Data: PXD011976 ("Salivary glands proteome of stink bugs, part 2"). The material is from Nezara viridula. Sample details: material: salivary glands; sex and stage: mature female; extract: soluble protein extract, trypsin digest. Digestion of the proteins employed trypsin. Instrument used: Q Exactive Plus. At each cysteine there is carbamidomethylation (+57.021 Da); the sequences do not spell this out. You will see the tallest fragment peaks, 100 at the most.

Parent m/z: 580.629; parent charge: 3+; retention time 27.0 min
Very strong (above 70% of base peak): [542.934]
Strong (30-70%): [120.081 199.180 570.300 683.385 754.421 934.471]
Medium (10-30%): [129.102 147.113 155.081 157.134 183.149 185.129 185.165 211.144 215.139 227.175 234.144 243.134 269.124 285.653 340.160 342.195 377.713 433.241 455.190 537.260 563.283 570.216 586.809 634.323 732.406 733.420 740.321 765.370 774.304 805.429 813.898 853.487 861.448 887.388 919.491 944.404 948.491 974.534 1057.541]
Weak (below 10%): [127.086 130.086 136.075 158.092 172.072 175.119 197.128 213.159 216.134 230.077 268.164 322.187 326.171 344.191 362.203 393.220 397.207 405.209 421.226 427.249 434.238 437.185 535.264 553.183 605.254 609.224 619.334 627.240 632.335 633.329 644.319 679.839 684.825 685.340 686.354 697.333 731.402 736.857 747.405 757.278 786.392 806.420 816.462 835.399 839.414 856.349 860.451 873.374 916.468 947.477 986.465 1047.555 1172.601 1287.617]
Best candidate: IPGNADDGFVAIHAQSK
ID confidence: confident, 99%
Elemental formula: C76H118N22O25
Monoisotopic mass: 1738.8638 Da
Matched intensity: 58%
Bond coverage: 15 of 16
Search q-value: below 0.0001
Order taken from the database: D7-G8
Explained peaks:
y(1): 147.113
y(2): 234.144
y(3): 362.203
y(4): 433.241
y(5): 570.300
y(5)^2: 285.653
y(6): 683.385
y(6)^2: 342.195
y(7): 754.421
y(7)^2: 377.713
y(8): 853.487
y(8)^2: 427.249
y(11): 1172.601
y(11)^2: 586.809
y(12)^2: 644.319
y(13)^2: 679.839
y(14)^2: 736.857
y(15)^2: 765.370
y(16)^2: 813.898
y(16)^3: 542.934
b(2): 211.144
b(3): 268.164
b(8): 740.321
b(9): 887.388
b(10): 986.465
y(1)-H2O: 129.102
y(1)-NH3: 130.086
y(2)-H2O: 216.134
y(3)-H2O: 344.191
a(2): 183.149
int PG-CO: 127.086
int PG: 155.081
int GN: 172.072
int PGN: 269.124
int AIH: 322.187
int PGNA: 340.160
int PGNAD: 455.190
int PGNADD: 570.216
imm(F): 120.081
Probable second peptide in the scan: ALLEVVQSGNK/2 at m/z 579.33, with b(2) 185.129, y(4) 405.209, y(6) 632.335, y(7) 731.402, y(8) 860.451